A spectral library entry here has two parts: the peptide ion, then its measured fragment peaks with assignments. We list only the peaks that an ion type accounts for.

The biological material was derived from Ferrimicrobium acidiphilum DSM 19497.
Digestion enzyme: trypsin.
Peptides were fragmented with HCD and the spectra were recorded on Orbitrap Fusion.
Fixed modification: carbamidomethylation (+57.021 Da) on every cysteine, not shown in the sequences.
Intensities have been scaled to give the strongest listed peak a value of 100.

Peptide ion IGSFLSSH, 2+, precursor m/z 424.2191
(110.071, 24) = imm(H)
(120.080, 37) = imm(F)
(143.118, 36) = a2
(156.076, 100) = y1
(171.113, 44) = b2
(225.098, 18) = y2-H2O
(243.109, 52) = y2
(258.145, 12) = b3
(274.119, 22) = internal-GSF-H2O
(292.130, 17) = internal-GSF
(312.128, 15) = y3-H2O
(330.141, 74) = y3
(443.225, 43) = y4
(590.294, 31) = y5
(677.324, 31) = y6
(716.340, 23) = y7-H2O
(734.348, 84) = y7
Est. probability: 99%

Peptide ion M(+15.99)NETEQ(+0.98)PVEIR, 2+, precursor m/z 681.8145
(158.091, 7) = y1-NH3
(262.086, 25) = b2
(288.203, 13) = y2
(374.102, 9) = b3-NH3
(391.129, 18) = b3
(417.244, 9) = y3
(613.370, 89) = y5
(673.302, 14) = precursor-NH3++
(742.412, 52) = y6
(853.448, 9) = y7-H2O
(871.456, 52) = y7
(972.504, 100) = y8
(1101.544, 36) = y9
Est. probability: 99%